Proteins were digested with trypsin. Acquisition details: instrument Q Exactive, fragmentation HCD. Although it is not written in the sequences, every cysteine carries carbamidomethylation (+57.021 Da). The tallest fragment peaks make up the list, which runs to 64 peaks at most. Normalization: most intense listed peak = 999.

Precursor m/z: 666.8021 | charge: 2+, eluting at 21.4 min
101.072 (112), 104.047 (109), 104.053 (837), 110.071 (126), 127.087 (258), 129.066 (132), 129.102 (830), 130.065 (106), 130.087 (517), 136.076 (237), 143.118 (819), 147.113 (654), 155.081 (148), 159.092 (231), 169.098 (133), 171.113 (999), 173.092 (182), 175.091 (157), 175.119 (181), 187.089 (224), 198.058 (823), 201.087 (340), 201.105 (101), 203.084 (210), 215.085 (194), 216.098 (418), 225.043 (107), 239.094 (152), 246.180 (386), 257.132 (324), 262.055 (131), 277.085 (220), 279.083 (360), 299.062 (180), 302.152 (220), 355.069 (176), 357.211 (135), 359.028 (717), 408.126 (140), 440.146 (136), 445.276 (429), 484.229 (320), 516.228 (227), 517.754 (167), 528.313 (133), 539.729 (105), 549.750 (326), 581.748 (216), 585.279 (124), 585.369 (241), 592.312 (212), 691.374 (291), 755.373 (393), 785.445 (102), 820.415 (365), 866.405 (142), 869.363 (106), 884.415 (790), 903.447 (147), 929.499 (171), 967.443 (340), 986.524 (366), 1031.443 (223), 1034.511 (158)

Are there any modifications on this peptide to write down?
Affirmative: oxidation on M4 and oxidation on M7.

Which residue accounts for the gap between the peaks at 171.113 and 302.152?
Gap of 131.039 observed, consistent with residue mass 131.040 for methionine (M).

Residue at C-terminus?
K (lysine).

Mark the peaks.
101.07 is Q immonium | 104.05 is M immonium | 129.10 is y(1)-H2O | 130.09 is y(1)-NH3 | 136.08 is Y immonium | 143.12 is a(2) | 147.11 is y(1) | 171.11 is b(2) | 175.09 is internal AM-CO | 203.08 is internal AM | 246.18 is y(2) | 277.09 is internal M[Oxidation]E | 279.08 is internal MM[Oxidation] | 302.15 is b(3) | 357.21 is y(3)-NH3 | 408.13 is internal MM[Oxidation]E | 440.15 is internal M[Oxidation]EY | 445.28 is y(4) | 484.23 is y(8)-CH4SO(2+) | 516.23 is y(8)(2+) | 528.31 is y(5)-CH4SO | 549.75 is y(9)-CH4SO(2+) | 581.75 is y(9)(2+) | 592.31 is y(5) | 691.37 is y(6)-CH4SO | 755.37 is y(6) | 820.42 is y(7)-CH4SO | 866.41 is y(7)-H2O | 884.42 is y(7) | 1031.44 is y(8)

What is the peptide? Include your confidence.
VAMM[Oxidation]EYM[Oxidation]AQVK [0.99]
Another precursor seems to contribute: TNMGGSAEPTVIR/2 at m/z 666.83, with 175.12 is y(1) | 216.10 is b(2) | 585.37 is y(5) | 785.45 is y(7) | 929.50 is y(9) | 986.52 is y(10)